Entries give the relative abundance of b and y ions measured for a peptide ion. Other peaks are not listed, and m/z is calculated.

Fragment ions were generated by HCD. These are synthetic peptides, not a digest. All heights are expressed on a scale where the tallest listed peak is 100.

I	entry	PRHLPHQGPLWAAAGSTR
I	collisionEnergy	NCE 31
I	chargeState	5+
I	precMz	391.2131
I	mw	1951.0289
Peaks
175.1190:50 y1
196.1137:2 b3^2+
201.1238:8 b5^3+
246.1323:2 y5^2+
254.1611:18 b2
276.1666:14 y2
308.5035:8 b8^3+
363.1987:19 y3
369.7115:8 b6^2+
420.2201:100 y4
433.7408:23 b7^2+
462.2516:94 b8^2+
491.2572:72 y5
504.3041:38 b4
510.7780:21 b9^2+
562.2944:22 y6
567.3199:53 b10^2+
601.3569:6 b5
633.3315:9 y7
660.3596:11 b11^2+
695.8782:12 b12^2+
738.4158:17 b6
866.4744:7 b7
923.4958:6 b8

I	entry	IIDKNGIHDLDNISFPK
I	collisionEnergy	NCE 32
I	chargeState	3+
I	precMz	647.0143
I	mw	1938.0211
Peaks
147.1128:12 y1
227.1754:18 b2
244.1656:100 y2
342.2024:4 b3
391.2340:15 y3
446.2560:3 b8^2+
470.2973:1 b4
478.2660:12 y4
503.7694:10 b9^2+
560.3115:2 b10^2+
584.3402:1 b5
591.3501:3 y5
593.2986:14 y10^2+
617.8250:6 b11^2+
641.3617:7 b6
649.8406:1 y11^2+
674.8464:15 b12^2+
678.3513:3 y12^2+
705.3930:9 y6
731.3884:4 b13^2+
735.3728:13 y13^2+
754.4457:5 b7
774.9045:4 b14^2+
799.4203:13 y14^2+
820.4199:10 y7
848.4387:11 b15^2+
856.9338:55 y15^2+
891.5047:1 b8
913.4758:19 y16^2+
933.5040:9 y8
1006.5316:1 b9
1048.5310:17 y9
1185.5898:13 y10
1234.6426:1 b11
1298.6740:1 y11
1348.6855:1 b12
1355.6954:3 y12

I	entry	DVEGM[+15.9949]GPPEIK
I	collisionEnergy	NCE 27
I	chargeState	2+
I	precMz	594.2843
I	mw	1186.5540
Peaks
147.1128:35 y1
215.1026:94 b2
260.1969:30 y2
344.1452:21 b3
389.2395:6 y3
394.2046:8 y7^2+
401.1667:15 b4
422.7153:5 y8^2+
486.2922:16 y4
487.2366:25 y9^2+
536.7708:4 y10^2+
548.2021:9 b5
583.3450:50 y5
605.2236:7 b6
640.3665:98 y6
702.2763:1 b7
787.4019:19 y7
799.3291:1 b8
844.4233:100 y8
928.3717:7 b9
973.4659:87 y9
1041.4557:5 b10

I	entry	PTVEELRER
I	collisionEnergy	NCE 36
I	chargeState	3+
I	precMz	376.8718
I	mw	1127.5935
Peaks
175.1190:75 y1
199.1077:14 b2
230.6350:4 y3^2+
287.1770:79 y4^2+
298.1761:1 b3
304.1616:28 y2
351.6983:34 y5^2+
416.2196:31 y6^2+
427.2187:4 b4
460.2627:4 y3
465.7538:66 y7^2+
516.2776:100 y8^2+
573.3467:10 y4
669.3454:1 b6
702.3893:11 y5
831.4319:28 y6
930.5003:1 y7

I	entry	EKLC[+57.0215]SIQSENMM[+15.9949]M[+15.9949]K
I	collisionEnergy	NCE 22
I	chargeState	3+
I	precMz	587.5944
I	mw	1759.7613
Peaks
147.1128:5 y1
294.1482:3 y2
343.6371:6 y5^2+
366.1915:10 b6^2+
371.2289:4 b3
408.1584:5 y6^2+
430.2207:37 b7^2+
441.1836:18 y3
451.6745:25 y7^2+
473.7368:9 b8^2+
515.7037:38 y8^2+
531.2595:5 b4
538.2581:9 b9^2+
572.2241:25 y4
595.2795:10 b10^2+
615.7618:10 y10^2+
618.2916:14 b5
686.2670:64 y5
695.7771:4 y11^2+
731.3756:30 b6
752.3192:10 y12^2+
815.3096:21 y6
859.4342:14 b7
902.3416:100 y7
946.4662:8 b8
1030.4003:24 y8

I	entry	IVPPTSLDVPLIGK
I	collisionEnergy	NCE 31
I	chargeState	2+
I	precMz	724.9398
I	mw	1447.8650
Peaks
147.1128:5 y1
204.1343:13 y2
213.1598:2 b2
317.2183:6 y3
527.3552:7 y5
570.3372:10 y11^2+
618.8635:100 y12^2+
626.4236:3 y6
741.4505:3 y7
854.5346:1 y8
941.5666:3 y9
1042.6143:4 y10
1139.6670:6 y11
1236.7198:5 y12

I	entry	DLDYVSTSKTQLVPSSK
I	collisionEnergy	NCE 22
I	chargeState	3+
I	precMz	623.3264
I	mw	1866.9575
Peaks
229.1183:19 b2
234.1448:1 y2
344.1452:26 b3
418.2296:14 y4
430.2478:2 y8^2+
494.2953:3 y9^2+
505.2455:1 b9^2+
507.2086:19 b4
517.2980:5 y5
537.8113:5 y10^2+
555.7693:1 b10^2+
588.3351:13 y11^2+
606.2770:16 b5
619.7986:2 b11^2+
630.3821:6 y6
631.8512:100 y12^2+
676.3406:3 b12^2+
681.3854:72 y13^2+
693.3090:2 b6
725.8748:2 b13^2+
758.4407:2 y7
762.9171:40 y14^2+
820.4305:89 y15^2+
859.4883:2 y8
1009.4836:1 b9
1110.5314:1 b10

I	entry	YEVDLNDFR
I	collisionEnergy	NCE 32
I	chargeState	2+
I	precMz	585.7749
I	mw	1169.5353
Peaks
175.1190:8 y1
293.1132:79 b2
322.1874:48 y2
392.1816:4 b3
437.2143:4 y3
439.7220:1 y7^2+
507.2086:3 b4
551.2573:17 y4
664.3413:42 y5
779.3682:62 y6
878.4366:100 y7
1007.4792:22 y8

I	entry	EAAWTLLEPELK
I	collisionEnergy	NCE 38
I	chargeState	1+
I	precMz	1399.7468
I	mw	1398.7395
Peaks
147.1128:23 y1
201.0870:21 b2
260.1969:70 y2
272.1241:36 b3
389.2395:12 y3
458.2034:8 b4
486.2922:100 y4
559.2511:16 b5
615.3348:8 y5
672.3351:9 b6

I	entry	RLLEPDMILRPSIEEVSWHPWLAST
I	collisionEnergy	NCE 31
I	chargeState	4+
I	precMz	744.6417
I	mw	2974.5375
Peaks
120.0655:46 y1
207.0975:55 y2
512.3191:16 b4
541.3074:7 b9^2+
598.3257:8 b15^3+
619.3579:8 b10^2+
674.3508:10 y6
724.3988:32 b6
768.0720:42 b19^3+
800.4229:9 b20^3+
811.4097:9 y7
821.3990:7 y14^2+
832.4636:45 b14^2+
855.4393:13 b7
862.4493:64 b21^3+
896.9849:63 b15^2+
900.1440:100 b22^3+
923.8230:85 b23^3+
946.5192:18 b16^2+
968.5234:8 b8
990.0352:30 b17^2+
1083.0748:49 b18^2+
1151.6042:92 b19^2+

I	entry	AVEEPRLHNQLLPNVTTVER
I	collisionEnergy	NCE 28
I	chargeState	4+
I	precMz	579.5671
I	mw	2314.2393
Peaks
171.1128:15 b2
175.1190:15 y1
252.6425:5 y4^2+
300.1554:6 b3
303.1663:8 y5^2+
304.1616:8 y2
403.2299:27 y3
429.8983:4 b11^3+
458.2484:11 y8^2+
504.2776:87 y4
523.7725:7 b9^2+
587.8018:26 b10^2+
605.3253:83 y5
644.3439:62 b11^2+
682.3519:5 b6
700.8859:100 b12^2+
704.3937:16 y6
714.3832:9 b19^3+
806.4337:83 b14^2+
818.4366:8 y7
855.9680:20 b15^2+
915.4894:10 y8
1287.6804:3 b11
1400.7645:7 b12

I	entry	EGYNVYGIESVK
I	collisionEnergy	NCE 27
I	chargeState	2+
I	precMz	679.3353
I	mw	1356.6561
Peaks
147.1128:11 y1
187.0713:5 b2
246.1812:2 y2
333.2133:11 y3
350.1347:5 b3
398.2160:1 y7^2+
462.2558:9 y4
464.1776:7 b4
504.7717:1 y9^2+
563.2460:8 b5
575.3399:4 y5
586.3033:2 y10^2+
632.3614:46 y6
726.3093:2 b6
783.3308:1 b7
795.4247:100 y7
894.4931:22 y8
896.4149:1 b8
1008.5360:24 y9
1171.5994:3 y10
1211.5579:1 b11
1228.6208:2 y11